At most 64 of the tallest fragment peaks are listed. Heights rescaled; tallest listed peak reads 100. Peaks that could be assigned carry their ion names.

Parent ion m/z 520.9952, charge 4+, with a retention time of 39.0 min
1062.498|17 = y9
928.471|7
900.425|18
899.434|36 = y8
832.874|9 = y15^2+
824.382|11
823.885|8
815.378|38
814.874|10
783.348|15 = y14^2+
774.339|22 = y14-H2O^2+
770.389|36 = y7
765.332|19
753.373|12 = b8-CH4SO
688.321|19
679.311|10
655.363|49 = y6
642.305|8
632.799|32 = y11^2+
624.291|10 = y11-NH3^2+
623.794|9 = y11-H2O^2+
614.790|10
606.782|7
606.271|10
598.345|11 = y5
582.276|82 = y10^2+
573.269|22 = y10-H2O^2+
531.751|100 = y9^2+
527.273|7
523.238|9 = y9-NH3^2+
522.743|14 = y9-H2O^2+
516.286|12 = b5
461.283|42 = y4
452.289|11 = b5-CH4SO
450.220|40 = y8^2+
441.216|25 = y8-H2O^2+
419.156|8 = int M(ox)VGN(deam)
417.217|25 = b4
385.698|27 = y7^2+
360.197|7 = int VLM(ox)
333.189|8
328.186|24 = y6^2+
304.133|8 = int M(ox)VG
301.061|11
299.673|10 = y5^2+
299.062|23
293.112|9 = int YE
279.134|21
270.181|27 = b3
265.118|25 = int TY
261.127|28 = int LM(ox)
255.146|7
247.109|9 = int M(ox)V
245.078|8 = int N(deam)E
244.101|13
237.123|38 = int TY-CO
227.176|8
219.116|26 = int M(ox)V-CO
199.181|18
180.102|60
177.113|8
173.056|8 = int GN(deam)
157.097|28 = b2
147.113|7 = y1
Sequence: GVLM(ox)VGN(deam)ETTYEDGHGTRK
Conf.: 95%
Modified residues: oxidation on M4 and deamidation on N7
Calculated monoisotopic mass: 2079.9531 Da
Backbone bonds with an ion: 13 of 18
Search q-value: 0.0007
Order not fixed by the main ion series: G1-V2, G6-E8, G16-R18

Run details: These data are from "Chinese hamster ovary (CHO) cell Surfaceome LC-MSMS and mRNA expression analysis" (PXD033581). The sample derives from Cricetulus griseus. The sample: strain: CHO cells; material: cells; extract: cell surface capture N-glycopeptides (biotin hydrazide, streptavidin, PNGaseF release). Proteins were cut into peptides with trypsin. Data acquired on Q Exactive HF-X.